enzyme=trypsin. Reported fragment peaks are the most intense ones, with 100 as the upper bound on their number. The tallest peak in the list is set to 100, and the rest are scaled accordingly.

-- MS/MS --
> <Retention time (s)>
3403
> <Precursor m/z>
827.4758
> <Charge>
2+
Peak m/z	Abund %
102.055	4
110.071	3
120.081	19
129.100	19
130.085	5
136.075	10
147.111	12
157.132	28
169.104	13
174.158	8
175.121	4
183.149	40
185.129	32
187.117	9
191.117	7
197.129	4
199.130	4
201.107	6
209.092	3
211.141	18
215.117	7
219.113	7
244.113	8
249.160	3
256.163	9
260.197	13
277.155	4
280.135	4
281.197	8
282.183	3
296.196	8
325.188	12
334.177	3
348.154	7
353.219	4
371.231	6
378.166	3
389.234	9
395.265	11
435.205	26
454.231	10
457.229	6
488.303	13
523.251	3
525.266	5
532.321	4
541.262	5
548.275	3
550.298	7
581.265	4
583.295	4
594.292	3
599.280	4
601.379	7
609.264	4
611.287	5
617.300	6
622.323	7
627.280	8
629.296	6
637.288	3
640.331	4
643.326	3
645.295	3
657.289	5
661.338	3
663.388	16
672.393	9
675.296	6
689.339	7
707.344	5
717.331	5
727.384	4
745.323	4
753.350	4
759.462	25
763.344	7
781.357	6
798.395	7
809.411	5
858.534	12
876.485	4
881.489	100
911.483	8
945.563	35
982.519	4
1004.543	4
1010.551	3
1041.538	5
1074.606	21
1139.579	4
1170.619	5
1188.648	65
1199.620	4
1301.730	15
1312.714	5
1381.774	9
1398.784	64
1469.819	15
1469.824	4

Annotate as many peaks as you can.
147.111: y1 +K
260.197: y2 +L
488.303: y4 +VE
759.462: y7 +SAI
858.534: y8 +V
945.563: y9 +S
1074.606: y10 +E
1188.648: y11 +N
1301.730: y12 +I
1398.784: y13 +P
1469.819: y14 +A
185.129: b2 +AI
256.163: b3 +A
353.219: b4 +P
982.519: b10
130.085: y1-NH3
371.231: y3-H2O
157.132: a2
282.183: internal IAP
325.188: internal PIN
395.265: internal IAPI
454.231: internal PINE
541.262: internal PINES
640.331: internal PINESV
102.055: Imm-E

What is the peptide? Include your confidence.
AIAPINESVSAIVELK
Posterior probability: 99%
Alternative assignments: n/a

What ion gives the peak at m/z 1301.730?
That's y12 at m/z 1301.730, in other words the last 12 residues (INESVSAIVELK), charge 1+.

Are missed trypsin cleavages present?
None were missed.

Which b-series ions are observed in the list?
b2, b3, b4 and b10.

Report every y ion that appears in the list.
y1, y2, y4, y7, y8, y9, y10, y11, y12, y13 and y14.